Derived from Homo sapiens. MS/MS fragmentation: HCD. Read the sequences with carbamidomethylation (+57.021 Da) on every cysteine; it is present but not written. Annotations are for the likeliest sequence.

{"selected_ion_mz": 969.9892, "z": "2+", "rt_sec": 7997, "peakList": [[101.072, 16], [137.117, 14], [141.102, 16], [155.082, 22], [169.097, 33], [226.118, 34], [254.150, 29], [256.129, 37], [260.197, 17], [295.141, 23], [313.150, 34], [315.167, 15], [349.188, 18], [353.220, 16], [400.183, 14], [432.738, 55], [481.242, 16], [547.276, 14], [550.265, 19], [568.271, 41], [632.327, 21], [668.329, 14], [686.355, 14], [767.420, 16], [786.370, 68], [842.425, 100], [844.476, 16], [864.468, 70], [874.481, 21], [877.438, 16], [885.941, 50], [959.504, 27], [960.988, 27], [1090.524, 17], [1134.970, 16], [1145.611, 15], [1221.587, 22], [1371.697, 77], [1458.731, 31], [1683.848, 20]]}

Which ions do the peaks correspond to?
260.20: y2 +LK
632.33: y5 +NEE
844.48: y7 +LV
959.50: y8 +D
1145.61: y10 +SV
1371.70: y12 +PE
686.36: y12(2+)
1458.73: y13 +S
1683.85: y15 +PQ
842.43: y15(2+)
885.94: y16(2+) +S
169.10: b2 +PA
256.13: b3 +S
481.24: b5 +PQ
568.27: b6 +S
877.44: y16-17(2+)
550.27: b6-18
141.10: a2
960.99: precursor-18(2+)
226.12: PQ internal
295.14: SPQ-18 internal
313.15: SPQ internal
400.18: SPQS internal
101.07: immonium Q

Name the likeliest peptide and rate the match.
PASPQSPESVDLVNEELK
Assignment confidence: very high

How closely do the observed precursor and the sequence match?
The theoretical value, m/z 969.9864, yields a relative error of +2.9 ppm.

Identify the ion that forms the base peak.
You are looking at y15(2+) at m/z 842.425, which corresponds to the last 15 residues (PQSPESVDLVNEELK), charge 2+.

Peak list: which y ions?
y2, y5, y7, y8, y10, y12, y13, y15 and y16.